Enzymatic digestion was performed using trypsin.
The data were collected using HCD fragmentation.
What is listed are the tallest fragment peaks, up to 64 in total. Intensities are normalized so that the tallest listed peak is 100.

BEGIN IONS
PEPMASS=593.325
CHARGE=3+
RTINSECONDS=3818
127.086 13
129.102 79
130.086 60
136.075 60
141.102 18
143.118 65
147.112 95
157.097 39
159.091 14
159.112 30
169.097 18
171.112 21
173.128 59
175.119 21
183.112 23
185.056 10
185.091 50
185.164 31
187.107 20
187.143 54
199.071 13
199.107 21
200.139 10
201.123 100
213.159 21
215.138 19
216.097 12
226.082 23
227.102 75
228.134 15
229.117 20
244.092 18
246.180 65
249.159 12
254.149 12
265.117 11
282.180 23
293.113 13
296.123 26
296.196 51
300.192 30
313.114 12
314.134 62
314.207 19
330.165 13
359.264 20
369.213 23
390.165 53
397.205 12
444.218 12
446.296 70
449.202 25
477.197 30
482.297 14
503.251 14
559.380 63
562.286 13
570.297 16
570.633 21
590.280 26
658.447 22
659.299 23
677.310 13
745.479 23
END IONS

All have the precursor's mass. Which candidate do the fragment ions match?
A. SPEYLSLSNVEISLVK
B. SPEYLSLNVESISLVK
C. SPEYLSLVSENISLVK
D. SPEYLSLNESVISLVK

Chosen: D (SPEYLSLNESVISLVK).

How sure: high
Ions assigned: 147.112: y1 | 129.102: y1-H2O | 446.296: y4 | 246.180: y2 | 559.380: y5 | 314.134: b3 | 136.075: immonium Y | 130.086: y1-NH3 | 390.165: int PEY | 296.196: int LSL-H2O | 185.091: b2 | 157.097: a2 | 300.192: int SVI | 477.197: b4 | 296.123: b3-H2O | 590.280: b5 | 449.202: a4 | 282.180: int SVI-H2O | 745.479: y7 | 659.299: b6-H2O | 658.447: y6 | 359.264: y3 | 314.207: int LSL | 215.138: y4-NH3(2+) | 503.251: int PEYL | 562.286: a5 | 677.310: b6